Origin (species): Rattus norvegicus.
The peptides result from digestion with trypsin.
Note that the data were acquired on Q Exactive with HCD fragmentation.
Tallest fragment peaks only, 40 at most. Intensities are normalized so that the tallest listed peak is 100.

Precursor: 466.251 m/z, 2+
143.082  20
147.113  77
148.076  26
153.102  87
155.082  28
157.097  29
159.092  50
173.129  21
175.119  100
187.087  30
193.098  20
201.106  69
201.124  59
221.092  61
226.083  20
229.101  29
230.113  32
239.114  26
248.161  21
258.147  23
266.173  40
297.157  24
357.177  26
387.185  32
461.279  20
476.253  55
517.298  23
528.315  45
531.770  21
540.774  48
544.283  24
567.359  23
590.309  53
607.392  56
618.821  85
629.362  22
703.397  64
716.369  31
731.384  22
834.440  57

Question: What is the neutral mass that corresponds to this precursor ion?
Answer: It comes to 930.487 Da, via (m/z − 1.00728) × 2.

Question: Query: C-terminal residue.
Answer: That is lysine (K).

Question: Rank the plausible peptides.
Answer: PMIENVTK (almost certain)

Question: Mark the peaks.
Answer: 147.113 [y1]; 248.161 [y2]; 590.309 [y5]; 703.397 [y6]; 834.440 [y7]; 229.101 [b2]; 201.106 [a2]; 357.177 [internal IEN]

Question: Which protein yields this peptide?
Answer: unspecific monooxygenase (ENSRNOG00000065743, A0A8I6G9Q8), residues 176 to 183 (not unique: other genes encoding it, 5).